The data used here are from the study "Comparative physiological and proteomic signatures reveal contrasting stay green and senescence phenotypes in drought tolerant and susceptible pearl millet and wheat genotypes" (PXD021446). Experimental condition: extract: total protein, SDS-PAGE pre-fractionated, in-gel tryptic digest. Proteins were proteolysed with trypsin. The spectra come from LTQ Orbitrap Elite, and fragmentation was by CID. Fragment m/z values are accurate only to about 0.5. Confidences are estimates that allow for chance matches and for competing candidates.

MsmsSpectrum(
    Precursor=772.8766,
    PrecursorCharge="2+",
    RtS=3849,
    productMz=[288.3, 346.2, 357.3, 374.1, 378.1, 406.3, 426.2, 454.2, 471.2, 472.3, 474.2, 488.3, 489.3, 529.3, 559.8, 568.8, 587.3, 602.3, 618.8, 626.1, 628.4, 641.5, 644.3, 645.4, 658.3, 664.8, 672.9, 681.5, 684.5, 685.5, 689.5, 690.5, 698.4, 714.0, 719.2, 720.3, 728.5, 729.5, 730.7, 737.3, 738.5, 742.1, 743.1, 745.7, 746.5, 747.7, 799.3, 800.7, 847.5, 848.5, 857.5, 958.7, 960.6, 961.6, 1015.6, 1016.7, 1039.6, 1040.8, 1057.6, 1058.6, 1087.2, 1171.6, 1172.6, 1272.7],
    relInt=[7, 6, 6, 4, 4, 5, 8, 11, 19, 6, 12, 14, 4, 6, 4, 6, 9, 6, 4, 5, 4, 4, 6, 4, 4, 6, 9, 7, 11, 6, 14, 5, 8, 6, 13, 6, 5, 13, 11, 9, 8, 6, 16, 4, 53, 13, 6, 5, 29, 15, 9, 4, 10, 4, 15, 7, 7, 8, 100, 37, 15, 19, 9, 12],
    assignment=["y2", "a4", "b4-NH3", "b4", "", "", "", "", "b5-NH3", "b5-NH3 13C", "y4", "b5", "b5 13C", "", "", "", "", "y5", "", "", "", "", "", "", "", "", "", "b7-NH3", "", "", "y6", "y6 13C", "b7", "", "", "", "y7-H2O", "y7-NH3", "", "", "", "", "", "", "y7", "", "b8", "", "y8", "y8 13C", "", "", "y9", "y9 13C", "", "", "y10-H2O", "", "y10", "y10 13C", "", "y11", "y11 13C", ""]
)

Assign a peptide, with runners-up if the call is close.
MGNANPLTGSQGEIR (confidence 99%)

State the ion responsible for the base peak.
m/z 1057.6, ion y10, the last 10 residues (PLTGSQGEIR), charge 1+.

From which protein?
Peroxidase (LOC123089495, A0A3B6IWQ1, Triticum aestivum), residues 364 to 378 (other genes whose proteins hold it: 22).